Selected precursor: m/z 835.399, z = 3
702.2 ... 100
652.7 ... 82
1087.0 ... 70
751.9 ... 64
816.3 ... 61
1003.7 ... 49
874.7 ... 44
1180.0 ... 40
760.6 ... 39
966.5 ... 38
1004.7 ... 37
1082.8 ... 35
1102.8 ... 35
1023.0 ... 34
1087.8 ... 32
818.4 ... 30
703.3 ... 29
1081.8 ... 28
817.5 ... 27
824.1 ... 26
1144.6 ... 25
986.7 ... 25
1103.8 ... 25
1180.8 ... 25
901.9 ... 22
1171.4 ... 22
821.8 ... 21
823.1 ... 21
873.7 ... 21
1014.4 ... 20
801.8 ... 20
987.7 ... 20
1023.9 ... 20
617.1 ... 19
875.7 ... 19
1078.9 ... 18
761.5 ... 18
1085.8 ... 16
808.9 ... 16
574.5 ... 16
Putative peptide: M(ox)EAGDHWLLYAVVENGELQDAK
Match probability: 0.90
Modified residues: oxidation on M1
Matched intensity: 57%
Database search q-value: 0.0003
Precursor neutral mass: 2503.175 Da
Assigned peaks: 702.2 is b12++; 652.7 is b11++; 1087.0 is b19++; 751.9 is b13++; 816.3 is b14++; 1003.7 is y9+; 874.7 is y8+; 760.6 is y7+; 1004.7 is y9+ 13C; 1102.8 is y10+; 986.7 is y9-NH3+; 1103.8 is y10+ 13C; 901.9 is b16++; 987.7 is y9-NH3+ 13C; 617.1 is b10++; 875.7 is y8+ 13C; 761.5 is y7+ 13C; 574.5 is y5+

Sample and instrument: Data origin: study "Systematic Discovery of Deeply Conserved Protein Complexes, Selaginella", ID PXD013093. Origin (species): Selaginella moellendorffii. Native extract in Tris/NaCl/NP40 buffer; SEC or triple-column ion exchange (PolyWax, PolyWax, PolyCAT) HPLC fractionation; SP3 or ultrafiltration buffer exchange, reduction/alkylation, trypsin digest, C18 desalting; 75 min data-dependent LC-MS/MS on Orbitrap Fusion/Lumos. The sample: run type: fraction series; material: green tissue; extract: native protein extract, size exclusion chromatography; fraction: SEC fraction 20. Cleavage enzyme: trypsin. Tandem mass spectra were obtained on Orbitrap Fusion Lumos. MS2 resolution: low (0.5 m/z tolerance).